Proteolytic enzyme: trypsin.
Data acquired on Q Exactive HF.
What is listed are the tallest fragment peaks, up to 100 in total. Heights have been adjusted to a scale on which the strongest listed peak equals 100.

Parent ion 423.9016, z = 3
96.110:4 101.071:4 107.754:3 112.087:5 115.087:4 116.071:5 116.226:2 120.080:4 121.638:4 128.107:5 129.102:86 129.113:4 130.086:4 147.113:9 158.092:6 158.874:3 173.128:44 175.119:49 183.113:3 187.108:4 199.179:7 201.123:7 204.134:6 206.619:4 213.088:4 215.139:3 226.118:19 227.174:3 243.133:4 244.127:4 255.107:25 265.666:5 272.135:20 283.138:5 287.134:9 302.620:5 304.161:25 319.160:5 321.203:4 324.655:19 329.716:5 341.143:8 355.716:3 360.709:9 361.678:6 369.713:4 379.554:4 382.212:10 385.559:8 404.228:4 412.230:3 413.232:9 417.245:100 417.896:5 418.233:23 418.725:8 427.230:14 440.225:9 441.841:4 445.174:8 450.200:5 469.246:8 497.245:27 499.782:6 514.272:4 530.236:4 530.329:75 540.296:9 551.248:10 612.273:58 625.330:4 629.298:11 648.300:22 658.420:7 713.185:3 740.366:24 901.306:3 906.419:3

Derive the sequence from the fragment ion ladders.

Neutral precursor mass: 1268.683 Da, from m/z 423.9016 at charge 3+.

y series from the C-terminal end, starting value H2O + H+ (19.018):
y1 175.119: +156.101 = R
y2 304.161: +129.042 = E
y3 417.245: +113.084 = L/I
y4 530.329: +113.084 = L/I
y5 658.420: +128.091 = K
The whole peptide (MH+) lies 611.27 above the last y ion, matching a stretch of undetermined residues

b-ion ladder, read starting at the N-terminus, from a single proton (1.007):
b2 272.135: +271.128 = a gap that fits D + R (order open)
b4 440.225: +168.090 = a gap that fits A + P (order open)
b5 497.245: +57.020 = G
b6 612.273: +115.028 = D
b7 740.366: +128.093 = K

From these steps alone: <gap 271.128><gap 168.090>GDKLLER. Each L may be isoleucine.

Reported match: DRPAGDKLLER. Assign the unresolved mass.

271.128 = DR (calculated 271.128)
168.090 = PA (calculated 168.090)
The peptide's calculated mass is 1268.684 Da.

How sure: 0.99
Fragment assignments: 112.087: imm. R-NH3, 129.113: imm. R, 158.092: y1-NH3, 175.119: y1, 199.179: int. LL-CO, 215.139: int. LE-CO, 226.118: int. PAG, 227.174: int. LL, 243.133: int. LE, 244.127: int. DK, 255.107: b2-NH3, 265.666: y4^2+, 272.135: b2, 287.134: y2-NH3, 304.161: y2, 321.203: y5-NH3^2+, 329.716: y5^2+, 341.143: int. PAGD, 361.678: b7-H2O^2+, 385.559: y10^3+, 412.230: a4, 417.245: y3, 417.896: precursor-H2O^3+, 427.230: b8^2+, 440.225: b4, 497.245: b5, 499.782: y9^2+, 530.329: y4, 612.273: b6, 658.420: y5, 740.366: b7
Probably co-isolated: TVPTMDGK, charge 2, m/z 424.71; its peaks: 147.113: y1, 201.123: b2, 204.134: y2, 319.160: y3, 450.200: y4, 551.248: y5, 648.300: y6